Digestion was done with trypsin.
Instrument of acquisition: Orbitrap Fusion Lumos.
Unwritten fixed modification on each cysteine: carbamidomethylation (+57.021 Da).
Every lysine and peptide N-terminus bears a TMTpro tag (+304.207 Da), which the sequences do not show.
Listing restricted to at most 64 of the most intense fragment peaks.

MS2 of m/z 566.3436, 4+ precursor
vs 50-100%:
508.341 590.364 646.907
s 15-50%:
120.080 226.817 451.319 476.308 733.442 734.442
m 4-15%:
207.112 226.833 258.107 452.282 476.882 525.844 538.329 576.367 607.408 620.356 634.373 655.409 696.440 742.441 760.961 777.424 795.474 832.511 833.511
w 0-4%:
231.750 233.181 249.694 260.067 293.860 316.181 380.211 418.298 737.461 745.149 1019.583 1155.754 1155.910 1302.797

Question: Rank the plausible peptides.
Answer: {"KVDVEIVESFGK": "99%"}

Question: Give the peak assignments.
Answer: 451.319: y1, 508.341: y2, 655.409: y3, 742.441: y4, 476.308: b3^2, 525.844: b4^2, 590.364: b5^2, 646.907: b6^2, 696.440: b7^2, 760.961: b8^2, 795.474: b9-H2O^2, 120.080: imm. F
Another precursor seems to contribute: LDSIVQEVGK, charge 3, m/z 566.01; its peaks: 607.408: y3, 620.356: b3, 733.442: b4, 832.511: b5